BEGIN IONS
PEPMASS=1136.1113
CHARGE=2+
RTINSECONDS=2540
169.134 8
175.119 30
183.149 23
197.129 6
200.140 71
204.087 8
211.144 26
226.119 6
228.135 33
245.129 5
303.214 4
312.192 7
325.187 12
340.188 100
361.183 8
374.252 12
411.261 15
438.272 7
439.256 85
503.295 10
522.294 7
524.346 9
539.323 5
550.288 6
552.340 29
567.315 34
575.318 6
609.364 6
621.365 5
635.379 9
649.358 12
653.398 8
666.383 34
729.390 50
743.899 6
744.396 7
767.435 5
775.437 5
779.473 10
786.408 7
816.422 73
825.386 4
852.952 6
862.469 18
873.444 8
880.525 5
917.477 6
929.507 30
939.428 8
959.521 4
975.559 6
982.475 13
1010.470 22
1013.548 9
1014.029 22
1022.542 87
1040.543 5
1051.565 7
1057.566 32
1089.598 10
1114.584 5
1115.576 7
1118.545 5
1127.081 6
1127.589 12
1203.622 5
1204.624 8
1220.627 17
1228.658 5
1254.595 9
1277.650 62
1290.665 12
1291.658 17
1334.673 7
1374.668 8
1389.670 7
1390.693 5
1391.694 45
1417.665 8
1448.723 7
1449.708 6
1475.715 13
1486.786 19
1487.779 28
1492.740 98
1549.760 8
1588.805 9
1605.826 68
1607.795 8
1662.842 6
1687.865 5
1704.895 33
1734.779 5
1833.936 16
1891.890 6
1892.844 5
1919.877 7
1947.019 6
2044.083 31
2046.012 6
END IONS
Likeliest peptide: (+57.02)-GLPLEVITNGYQISPEEAKR 0.65 / another sequence or form 0.35
Measured neutral mass: 2270.208 Da
Peak identities:
ion	m/z
y_1	175.119
y_2	303.214
y_3	374.252
y_4	503.295
y_6	729.390
y_7	816.422
y_8	929.507
y_9	1057.566
y_10	1220.627
y_11	1277.650
y_12	1391.694
y_13	1492.740
y_14	1605.826
y_15	1704.895
y_15^2+	852.952
y_16	1833.936
y_16^2+	917.477
y_17	1947.019
y_18	2044.083
y_18^2+	1022.542
b_2	228.135
b_3	325.187
b_4	438.272
b_5	567.315
b_6	666.383
b_7	779.473
y_9-NH3	1040.543
y_12-NH3	1374.668
y_13-NH3	1475.715
y_14-NH3	1588.805
y_15-NH3	1687.865
y_18-NH3^2+	1014.029
a_2	200.140
a_5	539.323
precursor-NH3^2+	1127.589
LP-CO internal	183.149
LP internal	211.144
PLE internal	340.188
PLEV internal	439.256
PLEVI internal	552.340

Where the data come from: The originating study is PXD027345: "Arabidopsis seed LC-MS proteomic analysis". Origin (species): Arabidopsis thaliana. Conditions of this sample: strain: Columbia-0; material: germinating seeds; genotype: wild type; extract: total protein, chloroform/methanol precipitation, tryptic digest. Proteolysis: trypsin. Acquired on Q Exactive HF with HCD.